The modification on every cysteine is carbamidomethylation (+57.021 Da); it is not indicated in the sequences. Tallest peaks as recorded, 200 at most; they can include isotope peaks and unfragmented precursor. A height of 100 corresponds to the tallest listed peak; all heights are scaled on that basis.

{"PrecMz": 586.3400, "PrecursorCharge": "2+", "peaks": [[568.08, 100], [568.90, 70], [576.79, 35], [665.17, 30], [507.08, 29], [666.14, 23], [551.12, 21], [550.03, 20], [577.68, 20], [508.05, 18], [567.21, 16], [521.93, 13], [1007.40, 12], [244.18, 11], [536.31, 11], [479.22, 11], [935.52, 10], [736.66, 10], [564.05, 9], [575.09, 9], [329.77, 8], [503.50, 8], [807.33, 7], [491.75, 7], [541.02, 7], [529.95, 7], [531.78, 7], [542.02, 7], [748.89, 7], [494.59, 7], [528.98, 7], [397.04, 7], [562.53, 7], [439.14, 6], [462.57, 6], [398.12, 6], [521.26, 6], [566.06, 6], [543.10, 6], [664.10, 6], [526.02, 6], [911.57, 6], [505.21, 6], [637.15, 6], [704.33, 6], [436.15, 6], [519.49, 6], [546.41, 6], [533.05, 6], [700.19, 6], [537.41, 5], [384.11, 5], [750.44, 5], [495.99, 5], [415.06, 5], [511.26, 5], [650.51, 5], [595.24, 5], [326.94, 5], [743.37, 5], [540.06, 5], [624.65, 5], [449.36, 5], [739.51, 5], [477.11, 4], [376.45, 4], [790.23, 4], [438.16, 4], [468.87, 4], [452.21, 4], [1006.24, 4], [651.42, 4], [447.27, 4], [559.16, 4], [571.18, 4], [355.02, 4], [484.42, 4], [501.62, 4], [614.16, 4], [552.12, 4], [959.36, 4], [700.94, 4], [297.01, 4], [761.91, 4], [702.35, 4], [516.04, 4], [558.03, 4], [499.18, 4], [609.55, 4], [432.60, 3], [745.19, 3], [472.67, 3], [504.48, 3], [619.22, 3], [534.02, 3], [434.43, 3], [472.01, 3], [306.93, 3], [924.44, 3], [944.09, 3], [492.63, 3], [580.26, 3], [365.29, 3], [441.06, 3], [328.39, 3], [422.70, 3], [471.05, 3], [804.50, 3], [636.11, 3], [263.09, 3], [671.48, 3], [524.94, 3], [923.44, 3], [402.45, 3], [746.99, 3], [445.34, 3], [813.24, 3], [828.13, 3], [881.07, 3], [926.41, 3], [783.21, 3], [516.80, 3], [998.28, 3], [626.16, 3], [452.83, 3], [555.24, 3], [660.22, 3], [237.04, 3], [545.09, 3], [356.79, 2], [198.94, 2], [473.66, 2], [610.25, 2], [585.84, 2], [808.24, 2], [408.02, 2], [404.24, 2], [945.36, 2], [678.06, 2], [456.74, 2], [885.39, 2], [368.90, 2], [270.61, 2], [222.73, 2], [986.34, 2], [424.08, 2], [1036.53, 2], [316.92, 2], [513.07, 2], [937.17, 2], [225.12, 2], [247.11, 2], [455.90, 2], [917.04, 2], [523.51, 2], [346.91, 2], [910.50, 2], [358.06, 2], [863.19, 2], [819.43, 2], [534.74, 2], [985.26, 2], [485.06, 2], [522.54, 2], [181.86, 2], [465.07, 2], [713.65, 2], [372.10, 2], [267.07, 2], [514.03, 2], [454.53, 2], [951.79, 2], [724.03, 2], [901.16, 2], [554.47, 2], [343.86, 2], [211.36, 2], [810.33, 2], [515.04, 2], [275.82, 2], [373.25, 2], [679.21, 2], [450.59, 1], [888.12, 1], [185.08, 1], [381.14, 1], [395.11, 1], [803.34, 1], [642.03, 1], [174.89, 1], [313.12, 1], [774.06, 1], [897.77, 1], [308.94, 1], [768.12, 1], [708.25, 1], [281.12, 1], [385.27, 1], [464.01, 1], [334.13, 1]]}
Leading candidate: LVPLLEAAQAF
Assignment confidence: probable
Mods: none
Formula: C56H90N12O15
Theoretical neutral mass: 1170.6649 Da
Precursor error: +0.5 ppm
Explained intensity: 10%
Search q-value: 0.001
Protein match: Glutaredoxin domain-containing protein (KP509_21G050100, A0A8T2SCP3)
Position in protein: 108-118
Neutral mass: 1170.665 Da
Stretches of unproven order: L1-L5, A10-F11
Fragment ions:
237.04: y2
436.15: y4
507.08: y5
536.31: b5
537.41: b5 isotope
665.17: b6
807.33: b8
808.24: b8 isotope
935.52: b9

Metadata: The sample is from Ceratopteris richardii. Sample conditions: run type: fraction series; material: frond extract; extract: native extract, size exclusion chromatography. Enzyme: trypsin. Data acquired on Orbitrap Fusion. Expect fragment mass errors of up to 0.5 m/z.